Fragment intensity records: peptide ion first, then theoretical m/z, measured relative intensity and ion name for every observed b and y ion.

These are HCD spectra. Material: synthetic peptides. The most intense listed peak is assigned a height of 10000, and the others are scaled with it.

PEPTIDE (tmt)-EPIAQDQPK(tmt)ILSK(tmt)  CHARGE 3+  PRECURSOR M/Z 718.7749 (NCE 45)
359.213 (10000) <b(1)>
376.276 (3201) <y(1)>
456.266 (3101) <b(2)>
463.308 (3899) <y(2)>
523.871 (200) <y(5)^2+>
569.350 (3000) <b(3)>
572.397 (1801) <y(6)^2+>
576.392 (3201) <y(3)>
636.426 (500) <y(7)^2+>
640.387 (2200) <b(4)>
689.476 (2100) <y(4)>
733.424 (500) <b(9)^2+>
768.445 (800) <b(5)>
789.966 (200) <b(10)^2+>
793.488 (400) <y(10)^2+>
883.472 (3000) <b(6)>
898.556 (300) <y(12)^2+>
1011.531 (1100) <b(7)>
1046.734 (400) <y(5)>
1143.786 (1300) <y(6)>

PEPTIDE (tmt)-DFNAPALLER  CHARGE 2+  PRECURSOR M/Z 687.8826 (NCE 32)
175.119 (10000) <y(1)>
304.162 (500) <y(2)>
345.197 (5601) <b(1)>
417.246 (700) <y(3)>
492.266 (1700) <b(2)>
530.330 (500) <y(4)>
601.367 (300) <y(5)>
606.308 (3701) <b(3)>
677.346 (6401) <b(4)>
698.420 (3401) <y(6)>
769.457 (2400) <y(7)>
774.398 (500) <b(5)>
845.435 (6401) <b(6)>
883.500 (2400) <y(8)>
958.520 (5601) <b(7)>
1030.568 (6401) <y(9)>
1071.604 (2300) <b(8)>
1200.646 (3799) <b(9)>

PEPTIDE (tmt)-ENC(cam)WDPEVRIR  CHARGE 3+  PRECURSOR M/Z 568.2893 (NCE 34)
175.119 (500) <y(1)>
272.190 (1400) <y(4)^2+>
359.213 (200) <b(1)>
385.238 (10000) <y(6)^2+>
473.256 (200) <b(2)>
543.373 (100) <y(4)>
633.286 (400) <b(3)>
708.332 (100) <b(9)^2+>
769.468 (300) <y(6)>
819.366 (100) <b(4)>
934.393 (2800) <b(5)>

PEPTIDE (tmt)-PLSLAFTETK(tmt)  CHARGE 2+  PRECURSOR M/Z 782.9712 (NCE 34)
327.223 (700) <b(1)>
376.276 (5498) <y(1)>
440.307 (6699) <b(2)>
477.323 (6499) <y(2)>
527.339 (10000) <b(3)>
606.366 (2800) <y(3)>
640.423 (6499) <b(4)>
707.414 (4500) <y(4)>
711.460 (8198) <b(5)>
854.482 (4900) <y(5)>
858.529 (3501) <b(6)>
925.519 (5200) <y(6)>
959.576 (1700) <b(7)>
1038.603 (2200) <y(7)>
1088.619 (1700) <b(8)>
1125.635 (3101) <y(8)>
1189.667 (700) <b(9)>
1238.719 (900) <y(9)>

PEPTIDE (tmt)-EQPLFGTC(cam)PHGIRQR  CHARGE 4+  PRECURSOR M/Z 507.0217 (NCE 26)
175.119 (100) <y(1)>
230.143 (200) <y(3)^2+>
359.213 (200) <b(1)>
394.537 (100) <y(10)^3+>
432.252 (600) <y(7)^2+>
443.560 (400) <y(11)^3+>
459.279 (100) <y(3)>
487.271 (6099) <b(2)>
512.267 (400) <y(8)^2+>
513.605 (300) <y(13)^3+>
562.791 (500) <y(9)^2+>
591.301 (3999) <y(10)^2+>
664.836 (10000) <y(11)^2+>
697.408 (1400) <b(4)>
721.378 (500) <y(12)^2+>
769.904 (100) <y(13)^2+>

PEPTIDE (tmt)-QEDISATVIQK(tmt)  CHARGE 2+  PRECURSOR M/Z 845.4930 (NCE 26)
358.229 (2700) <b(1)>
376.276 (3401) <y(1)>
487.271 (2300) <b(2)>
504.334 (3799) <y(2)>
602.298 (10000) <b(3)>
617.418 (3501) <y(3)>
715.382 (3301) <b(4)>
802.414 (1700) <b(5)>
817.534 (1801) <y(5)>
873.452 (1600) <b(6)>
888.572 (1500) <y(6)>
974.499 (1600) <b(7)>
975.604 (3601) <y(7)>
1073.568 (2200) <b(8)>
1088.688 (6602) <y(8)>
1186.652 (3000) <b(9)>
1203.715 (2200) <y(9)>
1314.710 (1801) <b(10)>
1332.757 (2600) <y(10)>

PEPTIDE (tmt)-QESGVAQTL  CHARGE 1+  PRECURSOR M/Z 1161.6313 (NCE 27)
358.229 (2300) <b(1)>
361.208 (200) <y(3)>
487.271 (4199) <b(2)>
574.303 (2900) <b(3)>
631.325 (2700) <b(4)>
675.367 (200) <y(7)>
730.393 (10000) <b(5)>
801.430 (7798) <b(6)>
804.410 (400) <y(8)>
929.489 (8799) <b(7)>
1030.537 (5098) <b(8)>

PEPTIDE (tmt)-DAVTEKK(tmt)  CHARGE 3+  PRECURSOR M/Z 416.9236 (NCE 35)
252.689 (800) <y(2)^2+>
345.197 (2400) <b(1)>
367.734 (500) <y(4)^2+>
376.276 (10000) <y(1)>
416.234 (8198) <b(2)>
504.371 (3799) <y(2)>
515.303 (6001) <b(3)>
616.350 (2400) <b(4)>
633.413 (2100) <y(3)>
734.461 (1100) <y(4)>
745.393 (600) <b(5)>